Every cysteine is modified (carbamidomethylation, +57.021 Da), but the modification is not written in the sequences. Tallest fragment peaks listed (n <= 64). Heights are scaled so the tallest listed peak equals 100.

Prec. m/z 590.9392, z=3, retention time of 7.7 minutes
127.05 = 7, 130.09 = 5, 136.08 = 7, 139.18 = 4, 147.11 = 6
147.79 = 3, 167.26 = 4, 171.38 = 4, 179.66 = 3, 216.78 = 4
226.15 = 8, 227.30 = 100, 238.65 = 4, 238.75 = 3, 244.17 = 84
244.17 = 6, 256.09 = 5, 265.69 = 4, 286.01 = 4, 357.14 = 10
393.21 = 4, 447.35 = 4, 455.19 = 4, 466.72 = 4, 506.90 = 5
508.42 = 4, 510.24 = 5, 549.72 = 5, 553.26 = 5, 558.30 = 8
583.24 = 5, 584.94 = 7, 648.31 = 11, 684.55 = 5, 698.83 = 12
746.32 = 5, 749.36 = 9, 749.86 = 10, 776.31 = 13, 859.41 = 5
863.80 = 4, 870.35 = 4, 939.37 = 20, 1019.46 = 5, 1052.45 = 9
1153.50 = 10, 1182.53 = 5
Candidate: GDTTTLYSQGGHGHDPK - 0.99
Modifications: none | Chemical formula: C74H111N23O28 | Intensity explained: 42% | Backbone bonds with an ion: 8 of 16 | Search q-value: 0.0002 | Protein's organism: Homo sapiens | Measured neutral mass: 1769.796 Da | Order taken from the database: G1-T3, Q9-D15
Peak assignments:
127.05 = 7 "?", 130.09 = 5 "y1-NH3+", 136.08 = 7 "immonium Y", 139.18 = 4 "?", 147.11 = 6 "y1+"
147.79 = 3 "?", 167.26 = 4 "?", 171.38 = 4 "?", 179.66 = 3 "?", 216.78 = 4 "?"
226.15 = 8 "y2-H2O+", 227.30 = 100 "?", 238.65 = 4 "?", 238.75 = 3 "?", 244.17 = 84 "y2+"
244.17 = 6 "?", 256.09 = 5 "b3-H2O+", 265.69 = 4 "?", 286.01 = 4 "?", 357.14 = 10 "b4-H2O+"
393.21 = 4 "?", 447.35 = 4 "?", 455.19 = 4 "?", 466.72 = 4 "y9++", 506.90 = 5 "?"
508.42 = 4 "?", 510.24 = 5 "y10++", 549.72 = 5 "?", 553.26 = 5 "?", 558.30 = 8 "?"
583.24 = 5 "?", 584.94 = 7 "p-H2O+++", 648.31 = 11 "y12++", 684.55 = 5 "?", 698.83 = 12 "y13++"
746.32 = 5 "?", 749.36 = 9 "y14++", 749.86 = 10 "y14++ 13C", 776.31 = 13 "?", 859.41 = 5 "?"
863.80 = 4 "?", 870.35 = 4 "?", 939.37 = 20 "?", 1019.46 = 5 "y10+", 1052.45 = 9 "?"
1153.50 = 10 "?", 1182.53 = 5 "y11+"

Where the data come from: The sample is from Homo sapiens. enzyme=trypsin. Fragmentation by HCD; spectra measured on Orbitrap Exploris 480.